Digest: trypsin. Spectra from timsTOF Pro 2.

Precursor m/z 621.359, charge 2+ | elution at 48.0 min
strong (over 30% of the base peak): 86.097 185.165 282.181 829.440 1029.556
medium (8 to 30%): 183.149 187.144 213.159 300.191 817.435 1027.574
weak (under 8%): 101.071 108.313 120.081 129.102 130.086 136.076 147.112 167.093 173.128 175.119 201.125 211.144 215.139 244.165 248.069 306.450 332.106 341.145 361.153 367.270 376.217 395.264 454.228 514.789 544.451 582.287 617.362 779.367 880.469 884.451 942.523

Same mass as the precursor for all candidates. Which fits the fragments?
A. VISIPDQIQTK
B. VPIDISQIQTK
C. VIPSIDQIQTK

A; VISIPDQIQTK.

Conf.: very high, 99%
Matched peaks: [(86.097, "immonium L/I"), (101.071, "immonium Q"), (129.102, "y_1-H2O"), (130.086, "y_1-NH3"), (147.112, "y_1"), (173.128, "IS-CO internal"), (183.149, "IP-CO internal"), (185.165, "a_2"), (201.125, "IS internal"), (211.144, "IP internal"), (213.159, "b_2"), (282.181, "b_3-H2O"), (300.191, "b_3"), (341.145, "PDQ internal"), (376.217, "y_3"), (395.264, "b_4-H2O"), (454.228, "IPDQ internal"), (582.287, "PDQIQ internal"), (617.362, "y_5"), (829.440, "y_7"), (942.523, "y_8"), (1029.556, "y_9")]